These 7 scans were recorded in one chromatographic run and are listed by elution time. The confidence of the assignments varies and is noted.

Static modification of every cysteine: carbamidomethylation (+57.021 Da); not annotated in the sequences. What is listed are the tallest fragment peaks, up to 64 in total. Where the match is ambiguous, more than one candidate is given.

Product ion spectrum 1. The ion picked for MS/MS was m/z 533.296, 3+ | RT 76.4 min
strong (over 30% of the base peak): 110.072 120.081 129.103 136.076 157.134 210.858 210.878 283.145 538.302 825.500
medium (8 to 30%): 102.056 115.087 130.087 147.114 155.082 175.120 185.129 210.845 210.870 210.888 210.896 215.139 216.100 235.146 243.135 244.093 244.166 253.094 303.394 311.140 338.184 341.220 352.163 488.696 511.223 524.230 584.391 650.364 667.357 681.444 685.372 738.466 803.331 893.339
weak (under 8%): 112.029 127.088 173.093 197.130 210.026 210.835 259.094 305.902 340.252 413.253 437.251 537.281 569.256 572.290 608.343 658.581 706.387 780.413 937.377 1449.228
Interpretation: LAEETGGLSGPPLKAR with an M+2 precursor
Confidence in the match: 0.90
Peak identities:
y1: 175.120
y5: 584.391
y6: 681.444
y7: 738.466
y8: 825.500
y8++: 413.253
y14++: 706.387
b2: 185.129
b14-NH3++: 667.357
a2: 157.134
immonium E: 102.056

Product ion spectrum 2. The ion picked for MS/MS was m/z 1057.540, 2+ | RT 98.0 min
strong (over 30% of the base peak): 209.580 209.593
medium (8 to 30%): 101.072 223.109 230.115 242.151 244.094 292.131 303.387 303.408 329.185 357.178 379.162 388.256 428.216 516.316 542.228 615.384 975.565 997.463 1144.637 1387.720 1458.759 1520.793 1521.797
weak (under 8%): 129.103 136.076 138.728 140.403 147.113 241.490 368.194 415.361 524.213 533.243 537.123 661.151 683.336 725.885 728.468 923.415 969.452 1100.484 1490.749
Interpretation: SYQYIANETNSNIVQLQK with an M+1 precursor
Confidence in the match: 0.99
Peak identities:
y1: 147.113
y3: 388.256
y4: 516.316
y5: 615.384
y6: 728.468
y10: 1144.637
y12: 1387.720
y13: 1458.759
b3: 379.162
b4: 542.228
y1-H2O: 129.103
b4-H2O: 524.213
a2: 223.109
internal IANE: 428.216
immonium Q: 101.072
immonium Y: 136.076

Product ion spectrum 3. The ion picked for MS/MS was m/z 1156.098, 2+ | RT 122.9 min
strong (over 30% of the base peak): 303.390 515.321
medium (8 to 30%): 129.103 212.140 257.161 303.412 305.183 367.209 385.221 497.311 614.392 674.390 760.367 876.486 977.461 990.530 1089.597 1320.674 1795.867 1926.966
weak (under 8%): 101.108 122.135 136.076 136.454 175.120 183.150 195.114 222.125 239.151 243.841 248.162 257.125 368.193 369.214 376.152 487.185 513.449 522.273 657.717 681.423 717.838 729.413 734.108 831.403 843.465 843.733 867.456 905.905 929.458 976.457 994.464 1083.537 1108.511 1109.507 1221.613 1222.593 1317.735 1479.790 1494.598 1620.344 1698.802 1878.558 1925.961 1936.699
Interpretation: KQQPYDAYNLVNFDVPIGTK with an M+1 precursor
Confidence in the match: 0.99
Peak identities:
y2: 248.162
y3: 305.183
y5: 515.321
y6: 614.392
y7: 729.413
y8: 876.486
y9: 990.530
y10: 1089.597
y13: 1479.790
y17: 1925.961
b2: 257.161
b3: 385.221
b6: 760.367
b7: 831.403
b8: 994.464
b9: 1108.511
b11: 1320.674
b15: 1795.867
y1-H2O: 129.103
y5-H2O: 497.311
b2-H2O: 239.151
b3-H2O: 367.209
b3-NH3: 368.193
b8-H2O: 976.457
a1: 101.108
internal QQ: 257.125
internal PIGT: 369.214
internal PYD: 376.152
immonium Y: 136.076
b8-H2O isotope: 977.461
b9 isotope: 1109.507
y17 isotope: 1926.966

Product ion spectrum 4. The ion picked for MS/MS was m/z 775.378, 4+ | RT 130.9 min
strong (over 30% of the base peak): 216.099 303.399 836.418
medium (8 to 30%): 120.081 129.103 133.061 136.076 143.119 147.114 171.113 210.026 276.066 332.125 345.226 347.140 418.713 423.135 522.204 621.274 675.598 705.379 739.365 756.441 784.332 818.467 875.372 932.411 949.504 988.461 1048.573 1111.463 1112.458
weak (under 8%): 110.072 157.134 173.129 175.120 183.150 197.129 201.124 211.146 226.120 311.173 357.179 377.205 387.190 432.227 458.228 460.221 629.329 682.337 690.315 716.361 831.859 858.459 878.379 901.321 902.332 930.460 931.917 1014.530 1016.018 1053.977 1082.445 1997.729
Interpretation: DCFVVYIGSHGDNGASIADAVLPGAAYTEK with an M+1 precursor
Confidence in the match: 0.80
Other possibilities: DCFVVYIGSHGDN[Deamidated]GASIADAVLPGAAYTEK, probability 0.05
Either deamidation, or the instrument picked a heavier isotope.
Peak identities under the best match:
y1: 147.114
y3: 377.205
y6: 682.337
y7: 739.365
y8: 836.418
y8++: 418.713
y9: 949.504
y10: 1048.573
b2: 276.066
b3: 423.135
b4: 522.204
b5: 621.274
b6: 784.332
y1-H2O: 129.103
internal GAS: 216.099
internal PGA: 226.120
internal ADAV: 357.179
internal SIAD: 387.190
internal PGAAY: 460.221
immonium H: 110.072
immonium F: 120.081
immonium Y: 136.076

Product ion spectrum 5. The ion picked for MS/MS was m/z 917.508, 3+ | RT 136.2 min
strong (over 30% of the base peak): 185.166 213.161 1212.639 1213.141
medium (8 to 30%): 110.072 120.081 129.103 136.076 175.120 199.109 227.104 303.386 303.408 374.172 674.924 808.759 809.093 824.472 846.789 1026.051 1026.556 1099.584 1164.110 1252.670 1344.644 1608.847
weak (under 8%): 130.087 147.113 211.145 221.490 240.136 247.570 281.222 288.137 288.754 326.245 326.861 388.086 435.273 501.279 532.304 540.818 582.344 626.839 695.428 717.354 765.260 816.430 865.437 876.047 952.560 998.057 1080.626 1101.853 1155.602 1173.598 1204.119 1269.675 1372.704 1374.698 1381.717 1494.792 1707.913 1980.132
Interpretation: VLLPEFGGTKVNLEGDQKELFLFR with an M+1 precursor
Confidence in the match: 0.99
Peak identities:
y1: 175.120
y3: 435.273
y4: 582.344
y5: 695.428
y6: 824.472
y7: 952.560
y8: 1080.626
y8++: 540.818
y10: 1252.670
y10++: 626.839
y11: 1381.717
y12: 1494.792
y13: 1608.847
y14: 1707.913
y18++: 1026.051
y19++: 1099.584
y20++: 1164.110
y21++: 1212.639
y21+++: 808.759
b2: 213.161
b3: 326.245
y8-NH3++: 532.304
y20-NH3++: 1155.602
y21-NH3++: 1204.119
a2: 185.166
internal PE-CO: 199.109
internal LP: 211.145
internal PE: 227.104
internal PEF: 374.172
immonium F: 120.081
y21+++ isotope: 809.093
y18++ isotope: 1026.556
y21++ isotope: 1213.141

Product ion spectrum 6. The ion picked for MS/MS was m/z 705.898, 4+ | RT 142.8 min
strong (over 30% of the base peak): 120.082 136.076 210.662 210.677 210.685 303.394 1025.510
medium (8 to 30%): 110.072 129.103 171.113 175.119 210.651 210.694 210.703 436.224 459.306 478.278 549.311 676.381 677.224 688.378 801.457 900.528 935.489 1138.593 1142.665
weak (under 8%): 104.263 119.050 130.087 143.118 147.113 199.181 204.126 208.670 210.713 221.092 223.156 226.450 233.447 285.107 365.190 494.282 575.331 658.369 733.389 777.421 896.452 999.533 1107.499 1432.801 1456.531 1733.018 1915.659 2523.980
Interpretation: HINLPTYGEIIQNAINKVLNDGKVR with an M+1 precursor
Confidence in the match: 0.95
Peak identities:
y1: 175.119
y4: 459.306
y6: 688.378
y7: 801.457
y8: 900.528
y10: 1142.665
b3: 365.190
b4: 478.278
b5: 575.331
b6: 676.381
b8: 896.452
b9: 1025.510
b10: 1138.593
b6-H2O: 658.369
a2: 223.156
immonium H: 110.072
immonium Y: 136.076

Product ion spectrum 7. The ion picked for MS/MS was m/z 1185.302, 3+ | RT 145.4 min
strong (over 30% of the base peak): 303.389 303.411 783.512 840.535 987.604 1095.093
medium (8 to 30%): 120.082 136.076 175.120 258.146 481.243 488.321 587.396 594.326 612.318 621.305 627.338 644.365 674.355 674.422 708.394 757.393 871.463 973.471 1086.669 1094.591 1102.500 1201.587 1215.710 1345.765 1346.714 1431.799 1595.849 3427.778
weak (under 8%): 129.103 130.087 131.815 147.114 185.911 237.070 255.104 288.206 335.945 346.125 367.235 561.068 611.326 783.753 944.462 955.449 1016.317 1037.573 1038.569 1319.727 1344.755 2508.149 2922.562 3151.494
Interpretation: GSLFYAPTIVTDVPPSAQLYSEEVFGPVVSIIR with an M+2 precursor
Confidence in the match: 0.90
Peak identities:
y1: 175.120
y2: 288.206
y4: 488.321
y5: 587.396
y7: 783.512
y8: 840.535
y9: 987.604
y10: 1086.669
y11: 1215.710
y12: 1344.755
y13: 1431.799
y20++: 1094.591
b3: 258.146
b6-H2O: 621.305
b13-H2O: 1346.714
internal SEE: 346.125
internal PPSAQ: 481.243
internal PPSAQL: 594.326
internal PTIVTD: 627.338
immonium F: 120.082
immonium Y: 136.076
y20++ isotope: 1095.093
y12 isotope: 1345.765

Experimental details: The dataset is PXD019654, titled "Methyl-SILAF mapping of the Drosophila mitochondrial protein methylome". Species: Drosophila melanogaster. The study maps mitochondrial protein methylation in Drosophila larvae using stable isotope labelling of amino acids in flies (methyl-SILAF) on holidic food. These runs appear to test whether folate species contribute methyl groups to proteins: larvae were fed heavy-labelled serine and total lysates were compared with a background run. Protein cleavage by trypsin. The technique used to fragment the peptides was HCD.